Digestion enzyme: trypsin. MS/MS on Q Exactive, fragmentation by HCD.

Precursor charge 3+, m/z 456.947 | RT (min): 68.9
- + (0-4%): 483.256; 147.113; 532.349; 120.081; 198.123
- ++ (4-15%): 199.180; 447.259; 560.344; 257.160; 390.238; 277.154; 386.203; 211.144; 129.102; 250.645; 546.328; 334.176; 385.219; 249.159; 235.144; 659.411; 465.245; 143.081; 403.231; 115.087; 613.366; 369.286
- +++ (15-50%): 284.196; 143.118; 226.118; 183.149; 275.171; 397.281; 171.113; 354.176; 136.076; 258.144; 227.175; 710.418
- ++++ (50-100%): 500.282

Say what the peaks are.
129.102 -> y(1)-H2O; 136.076 -> Imm-Y; 143.118 -> a(2); 147.113 -> y(1); 171.113 -> b(2); 183.149 -> internal PI-CO; 198.123 -> internal PQ-CO; 199.180 -> internal II-CO; 211.144 -> internal PI; 226.118 -> internal PQ; 227.175 -> internal II; 249.159 -> internal IY-CO; 250.645 -> y(4)++; 257.160 -> y(2)-H2O; 258.144 -> y(2)-NH3; 275.171 -> y(2); 277.154 -> internal IY; 284.196 -> b(3); 354.176 -> internal PQQ; 369.286 -> a(4); 385.219 -> y(3)-H2O; 386.203 -> y(3)-NH3; 390.238 -> internal IIY; 397.281 -> b(4); 403.231 -> y(3); 483.256 -> y(4)-NH3; 500.282 -> y(4); 532.349 -> a(5); 560.344 -> b(5); 613.366 -> y(5); 659.411 -> b(6); 710.418 -> y(6)

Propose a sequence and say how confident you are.
AVIIYVPIPQQK 99%

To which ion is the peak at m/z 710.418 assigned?
The peak at m/z 710.418 is y(6): the last 6 residues (PIPQQK), charge 1+.

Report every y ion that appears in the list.
y1, y2, y3, y4, y5 and y6.

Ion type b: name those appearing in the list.
b2, b3, b4, b5 and b6.